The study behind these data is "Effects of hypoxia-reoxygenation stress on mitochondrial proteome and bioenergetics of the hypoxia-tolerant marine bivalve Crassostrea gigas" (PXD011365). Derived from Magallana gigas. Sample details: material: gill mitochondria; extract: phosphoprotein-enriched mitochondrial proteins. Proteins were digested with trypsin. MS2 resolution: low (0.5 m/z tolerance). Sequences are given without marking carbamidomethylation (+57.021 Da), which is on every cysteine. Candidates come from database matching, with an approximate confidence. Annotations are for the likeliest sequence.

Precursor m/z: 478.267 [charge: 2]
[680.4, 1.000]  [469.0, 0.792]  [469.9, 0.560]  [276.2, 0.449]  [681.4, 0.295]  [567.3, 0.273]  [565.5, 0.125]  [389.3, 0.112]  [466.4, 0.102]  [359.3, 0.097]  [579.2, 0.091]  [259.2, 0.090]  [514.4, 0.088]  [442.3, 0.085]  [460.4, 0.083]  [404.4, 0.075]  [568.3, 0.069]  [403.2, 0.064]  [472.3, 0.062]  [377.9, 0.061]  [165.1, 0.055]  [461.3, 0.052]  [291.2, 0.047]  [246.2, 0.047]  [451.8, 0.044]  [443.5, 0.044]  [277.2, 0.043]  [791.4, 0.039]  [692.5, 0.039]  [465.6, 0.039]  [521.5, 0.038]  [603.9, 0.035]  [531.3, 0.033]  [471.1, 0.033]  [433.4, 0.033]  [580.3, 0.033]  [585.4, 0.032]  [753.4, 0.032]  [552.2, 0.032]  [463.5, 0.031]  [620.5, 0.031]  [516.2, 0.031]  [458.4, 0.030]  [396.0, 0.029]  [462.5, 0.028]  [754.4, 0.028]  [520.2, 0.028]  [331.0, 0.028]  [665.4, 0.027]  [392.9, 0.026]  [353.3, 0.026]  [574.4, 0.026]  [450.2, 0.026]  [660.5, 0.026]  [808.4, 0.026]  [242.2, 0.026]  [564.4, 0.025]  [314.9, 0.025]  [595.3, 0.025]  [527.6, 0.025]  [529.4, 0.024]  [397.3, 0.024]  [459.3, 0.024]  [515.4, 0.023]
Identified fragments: 680.4 [y_6] | 469.0 [parent-18(2+)] | 276.2 [b_2] | 681.4 [y_6 M+1] | 567.3 [y_5] | 389.3 [b_3] | 259.2 [b_2-17] | 404.4 [y_4] | 568.3 [y_5 M+1] | 291.2 [y_3] | 552.2 [b_4] | 665.4 [b_5] | 808.4 [y_7]
Top hit: FQLYISGK 0.98
Bond coverage: 5 of 7 | Precursor neutral mass: 954.519 Da